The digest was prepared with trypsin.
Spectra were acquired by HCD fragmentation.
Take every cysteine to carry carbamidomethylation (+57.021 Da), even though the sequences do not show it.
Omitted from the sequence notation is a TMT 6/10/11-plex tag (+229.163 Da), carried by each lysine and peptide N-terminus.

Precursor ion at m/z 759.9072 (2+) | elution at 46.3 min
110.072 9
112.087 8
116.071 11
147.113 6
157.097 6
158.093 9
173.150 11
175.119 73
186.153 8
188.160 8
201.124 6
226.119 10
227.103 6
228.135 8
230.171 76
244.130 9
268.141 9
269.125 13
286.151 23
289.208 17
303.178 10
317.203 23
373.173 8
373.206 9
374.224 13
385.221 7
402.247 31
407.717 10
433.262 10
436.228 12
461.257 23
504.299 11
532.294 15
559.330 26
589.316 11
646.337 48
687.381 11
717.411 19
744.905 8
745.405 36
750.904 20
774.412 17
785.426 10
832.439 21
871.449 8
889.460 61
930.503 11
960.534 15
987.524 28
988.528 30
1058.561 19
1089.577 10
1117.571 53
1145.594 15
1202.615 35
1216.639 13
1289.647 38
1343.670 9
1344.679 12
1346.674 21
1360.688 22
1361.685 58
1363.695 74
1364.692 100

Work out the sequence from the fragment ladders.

The precursor sits at m/z 759.9072 with charge 2+, so the neutral mass is 1517.800 Da.

From the C-terminus, the y series, with water plus one proton (19.018) as its origin:
y1 175.119: +156.101 = R
y2 303.178: +128.059 = Q
y3 402.247: +99.069 = V
y? 687.381: +285.134 = tentatively E + R, or V + W, order unknown
y? 774.412: +87.031 = S
y? 930.503: +156.091 = tentatively R, or G + V, order unknown
y? 987.524: +57.021 = G
y? 1058.561: +71.037 = A
y? 1145.594: +87.033 = S
y? 1202.615: +57.021 = G
From the final y ion to the whole peptide (MH+): 316.19 = S with the terminal +229.16

Beginning at a proton (1.007), read the b ions from the N-terminus:
b1 317.203: +316.196 = S with the terminal +229.16
b2 374.224: +57.021 = G
b3 461.257: +87.033 = S
b4 532.294: +71.037 = A
b5 589.316: +57.022 = G
b6 646.337: +57.021 = G
b7 745.405: +99.068 = V
b8 832.439: +87.034 = S
b9 889.460: +57.021 = G
b10 988.528: +99.068 = V
b11 1117.571: +129.043 = E
b12 1216.639: +99.068 = V
End of the b ladder to MH+ - H2O: 284.16 = tentatively Q + R, order unknown

So the match is SGSAGGVSGVEVQR, and its mass works out to 1517.800 Da.

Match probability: 0.99
Fragment ions: imm R-NH3 = 112.087 | internal GV = 157.097 | y1-NH3 = 158.093 | y1 = 175.119 | internal GVS-H2O = 226.119 | internal VQ = 228.135 | whole tag = 230.171 | internal GVS = 244.130 | y2-NH3 = 286.151 | a1 = 289.208 | y2 = 303.178 | b1 = 317.203 | internal SGVE = 373.173 | b2 = 374.224 | y3-NH3 = 385.221 | y3 = 402.247 | a3 = 433.262 | b3 = 461.257 | a4 = 504.299 | b4 = 532.294 | b5 = 589.316 | b6 = 646.337 | y6 = 687.381 | a7 = 717.411 | b7 = 745.405 | precursor-H2O²⁺ = 750.904 | y7 = 774.412 | b8 = 832.439 | b9-H2O = 871.449 | b9 = 889.460 | y9 = 930.503 | a10 = 960.534 | y10 = 987.524 | b10 = 988.528 | y11 = 1058.561 | a11 = 1089.577 | b11 = 1117.571 | y12 = 1145.594 | y13 = 1202.615 | b12 = 1216.639